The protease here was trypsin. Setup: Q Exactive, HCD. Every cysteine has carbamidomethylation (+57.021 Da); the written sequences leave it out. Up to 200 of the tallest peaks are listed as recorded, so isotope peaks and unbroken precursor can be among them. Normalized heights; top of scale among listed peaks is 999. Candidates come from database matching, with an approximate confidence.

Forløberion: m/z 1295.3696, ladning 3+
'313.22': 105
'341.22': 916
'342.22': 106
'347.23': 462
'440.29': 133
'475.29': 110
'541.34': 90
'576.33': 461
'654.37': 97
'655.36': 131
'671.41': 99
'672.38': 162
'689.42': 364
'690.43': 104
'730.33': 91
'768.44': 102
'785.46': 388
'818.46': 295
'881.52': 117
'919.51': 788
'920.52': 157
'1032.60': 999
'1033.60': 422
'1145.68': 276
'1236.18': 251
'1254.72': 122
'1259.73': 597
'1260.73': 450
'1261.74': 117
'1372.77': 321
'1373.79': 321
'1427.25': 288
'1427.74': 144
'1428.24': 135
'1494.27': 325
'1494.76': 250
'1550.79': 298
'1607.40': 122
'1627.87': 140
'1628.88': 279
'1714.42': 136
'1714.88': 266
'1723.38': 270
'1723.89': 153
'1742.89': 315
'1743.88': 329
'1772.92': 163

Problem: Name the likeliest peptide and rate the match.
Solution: {"NLLVTMLIDQLCGRDPTLTDELLNILTELTQLSK": "99%"}

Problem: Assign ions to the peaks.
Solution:
1032.60: y9
341.22: b3
919.51: y8
1259.73: y11
347.23: y3
576.33: y5
1260.73: y11 13C
1033.60: y9 13C
785.46: b7
689.42: y6
1743.88: b15 13C
1742.89: b15
818.46: y7
1427.25: y25-H2O 2+
1145.68: y10
672.38: b6
920.52: y8 13C
1627.87: b14
440.29: b4
1254.72: b11
1261.74: y11 13C2
881.52: b8-NH3
475.29: y4
342.22: b3 13C
313.22: a3
690.43: y6 13C
768.44: b7-NH3
671.41: y6-H2O
654.37: b6-H2O
541.34: b5

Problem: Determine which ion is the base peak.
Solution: Identity of m/z 1032.60: y9 - the last 9 residues (LTELTQLSK), charge 1+.

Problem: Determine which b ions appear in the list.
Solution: b3, b4, b5, b6, b7, b11, b14 and b15.

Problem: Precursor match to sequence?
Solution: The deviation from the calculated m/z of 1295.3635 is +4.7 ppm.

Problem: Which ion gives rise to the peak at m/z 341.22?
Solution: The ion at m/z 341.22 is b3, corresponding to the first 3 residues (NLL), charge 1+.